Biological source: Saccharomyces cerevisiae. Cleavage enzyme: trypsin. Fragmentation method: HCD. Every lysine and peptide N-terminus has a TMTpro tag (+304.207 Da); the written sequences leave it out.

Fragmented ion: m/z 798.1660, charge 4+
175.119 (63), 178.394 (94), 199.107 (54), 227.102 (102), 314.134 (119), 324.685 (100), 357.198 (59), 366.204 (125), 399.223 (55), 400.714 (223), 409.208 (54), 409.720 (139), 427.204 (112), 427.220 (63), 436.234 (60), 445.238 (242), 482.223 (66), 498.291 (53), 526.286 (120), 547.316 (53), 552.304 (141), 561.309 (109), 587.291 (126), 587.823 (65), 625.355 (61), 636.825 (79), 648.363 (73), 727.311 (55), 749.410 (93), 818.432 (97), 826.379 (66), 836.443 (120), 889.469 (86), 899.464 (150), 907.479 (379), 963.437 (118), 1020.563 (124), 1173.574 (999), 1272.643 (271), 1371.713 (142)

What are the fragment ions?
{"y1": 175.119, "y3": 427.204, "y6": 727.311, "y7": 826.379, "y8": 963.437, "y8(2+)": 482.223, "y10": 1173.574, "y10(2+)": 587.291, "y11": 1272.643, "y11(2+)": 636.825, "y12": 1371.713, "y16(2+)": 899.464, "b2": 547.316, "b3": 648.363, "b4": 749.410, "b5": 836.443, "b6": 907.479, "b7": 1020.563, "b5-H2O": 818.432, "b6-H2O": 889.469, "int(EP-CO)": 199.107, "int(EP)": 227.102, "int(PES)": 314.134, "int(PESL)": 427.220, "int(PESLV)": 526.286, "int(PESLVV)": 625.355}

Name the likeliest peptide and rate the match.
QNTTSAITAAEPESLVVPIHVQGDHDR (confidence 0.99)